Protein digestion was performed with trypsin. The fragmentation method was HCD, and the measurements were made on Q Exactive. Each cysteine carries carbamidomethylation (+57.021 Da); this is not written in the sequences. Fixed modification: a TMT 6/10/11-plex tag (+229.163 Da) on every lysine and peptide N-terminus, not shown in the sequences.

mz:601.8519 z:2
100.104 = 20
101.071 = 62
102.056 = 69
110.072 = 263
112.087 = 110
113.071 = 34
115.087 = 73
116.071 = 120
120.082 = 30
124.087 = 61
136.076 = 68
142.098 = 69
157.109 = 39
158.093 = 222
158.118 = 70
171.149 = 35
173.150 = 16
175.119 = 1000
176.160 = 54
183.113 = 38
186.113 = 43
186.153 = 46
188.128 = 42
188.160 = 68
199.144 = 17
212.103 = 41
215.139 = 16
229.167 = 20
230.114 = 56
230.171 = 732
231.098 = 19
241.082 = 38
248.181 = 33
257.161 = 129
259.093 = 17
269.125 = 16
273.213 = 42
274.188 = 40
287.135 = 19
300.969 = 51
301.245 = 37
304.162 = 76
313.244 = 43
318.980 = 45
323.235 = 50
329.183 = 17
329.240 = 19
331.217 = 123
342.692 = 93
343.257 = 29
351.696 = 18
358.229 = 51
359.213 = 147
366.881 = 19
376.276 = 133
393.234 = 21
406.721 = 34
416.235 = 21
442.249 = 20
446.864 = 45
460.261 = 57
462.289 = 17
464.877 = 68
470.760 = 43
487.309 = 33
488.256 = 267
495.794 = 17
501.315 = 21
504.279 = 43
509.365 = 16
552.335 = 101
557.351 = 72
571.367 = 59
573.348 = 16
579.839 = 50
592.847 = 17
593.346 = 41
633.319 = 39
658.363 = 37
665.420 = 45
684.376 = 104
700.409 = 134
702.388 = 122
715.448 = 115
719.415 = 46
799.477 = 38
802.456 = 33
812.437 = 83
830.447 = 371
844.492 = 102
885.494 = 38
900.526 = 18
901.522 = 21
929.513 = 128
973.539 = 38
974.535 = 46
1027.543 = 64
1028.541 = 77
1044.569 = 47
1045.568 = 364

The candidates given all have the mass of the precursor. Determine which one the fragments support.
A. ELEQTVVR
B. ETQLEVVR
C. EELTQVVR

C
Matched b and y ions stand at 6 for A, 7 for B and 11 for C.

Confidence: near certain, 98%
Ion assignments: 175.119 y1, 274.188 y2, 501.315 y4, 715.448 y6, 358.229 y6(2+), 844.492 y7, 359.213 b1, 488.256 b2, 702.388 b4, 830.447 b5, 929.513 b6, 157.109 y1-H2O, 158.093 y1-NH3, 257.161 y2-NH3, 684.376 b4-H2O, 812.437 b5-H2O, 331.217 a1, 460.261 a2, 573.348 a3, 802.456 a5, 901.522 a6, 592.847 prec-H2O(2+), 329.183 internal TQV, 101.071 immonium Q, 102.056 immonium E, 112.087 immonium R-NH3, 230.171 intact tag